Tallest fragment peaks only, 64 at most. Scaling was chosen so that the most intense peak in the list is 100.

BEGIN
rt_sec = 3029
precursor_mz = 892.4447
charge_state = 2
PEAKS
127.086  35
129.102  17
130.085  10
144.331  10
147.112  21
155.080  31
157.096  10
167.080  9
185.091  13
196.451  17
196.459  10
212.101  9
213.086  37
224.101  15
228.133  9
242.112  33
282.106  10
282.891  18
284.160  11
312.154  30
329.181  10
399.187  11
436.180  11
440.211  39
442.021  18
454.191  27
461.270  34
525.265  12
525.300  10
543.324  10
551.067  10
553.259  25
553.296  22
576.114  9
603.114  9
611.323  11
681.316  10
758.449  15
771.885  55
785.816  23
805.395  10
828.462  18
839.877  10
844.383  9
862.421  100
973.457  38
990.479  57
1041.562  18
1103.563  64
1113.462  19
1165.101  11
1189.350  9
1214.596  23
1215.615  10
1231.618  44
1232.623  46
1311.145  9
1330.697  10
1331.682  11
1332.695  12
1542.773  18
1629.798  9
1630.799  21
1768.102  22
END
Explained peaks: 147.112 [y1], 461.270 [y5], 805.395 [y8], 862.421 [y9], 990.479 [y10], 1103.563 [y11], 1231.618 [y12], 1330.697 [y13], 1542.773 [y15], 771.885 [y15(2+)], 1629.798 [y16], 155.080 [b2], 242.112 [b3], 454.191 [b5], 553.259 [b6], 681.316 [b7], 129.102 [y1-18], 130.085 [y1-17], 973.457 [y10-17], 1214.596 [y12-17], 224.101 [b3-18], 436.180 [b5-18], 127.086 [a2], 525.265 [a6], 157.096 [internal PS-28], 167.080 [internal PS-18], 185.091 [internal PS], 213.086 [internal PD], 228.133 [internal VQ], 312.154 [internal PDV], 399.187 [internal SPDV], 440.211 [internal PDVQ], 553.296 [internal PDVQI], 1232.623 [y12 13C]
Top hit: GPSPDVQIQGSQEGGSLK - 99%
PTMs: none | Backbone bonds with an ion: 10 of 17 | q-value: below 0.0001 | Source protein: Integrator complex subunit 10 (INTS10, A0A671X4J5) | Stretches of unproven order: G1-P2, P4-D5, S11-E13, G14-L17

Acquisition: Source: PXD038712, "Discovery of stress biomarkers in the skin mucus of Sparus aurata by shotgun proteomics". Sample origin: Sparus aurata. Experimental condition: material: skin mucus; treatment: repeated net-handling. Enzyme: trypsin. The measurements were made on Q Exactive.